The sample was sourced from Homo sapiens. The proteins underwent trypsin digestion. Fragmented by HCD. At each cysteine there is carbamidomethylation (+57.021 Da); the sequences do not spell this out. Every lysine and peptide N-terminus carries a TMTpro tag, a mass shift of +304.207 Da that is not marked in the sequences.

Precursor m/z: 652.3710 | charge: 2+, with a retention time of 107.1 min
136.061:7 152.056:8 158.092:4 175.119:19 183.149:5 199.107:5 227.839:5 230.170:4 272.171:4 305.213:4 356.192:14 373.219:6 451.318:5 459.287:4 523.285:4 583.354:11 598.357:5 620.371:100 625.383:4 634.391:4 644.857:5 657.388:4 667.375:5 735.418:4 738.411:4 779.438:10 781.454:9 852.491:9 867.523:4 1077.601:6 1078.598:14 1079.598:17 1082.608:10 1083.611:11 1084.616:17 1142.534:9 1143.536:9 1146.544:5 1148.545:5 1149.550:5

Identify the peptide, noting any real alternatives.
M(+15.99)APTPIPTR (99%)

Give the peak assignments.
158.09: y1-NH3
175.12: y1
305.21: whole tag
356.19: y3-NH3
373.22: y3
459.29: b2-CH4SO
523.29: b2
583.35: y5
620.37: p-CH4SO^2
657.39: b4-CH4SO
667.38: y6-NH3
781.45: y7
852.49: y8
867.52: b6-CH4SO

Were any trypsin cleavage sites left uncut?
No missed cleavages.

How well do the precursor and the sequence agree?
The error is -1.2 ppm relative to the theoretical m/z of 652.3718.

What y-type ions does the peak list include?
y1, y3, y5, y7 and y8.

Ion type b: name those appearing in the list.
b2.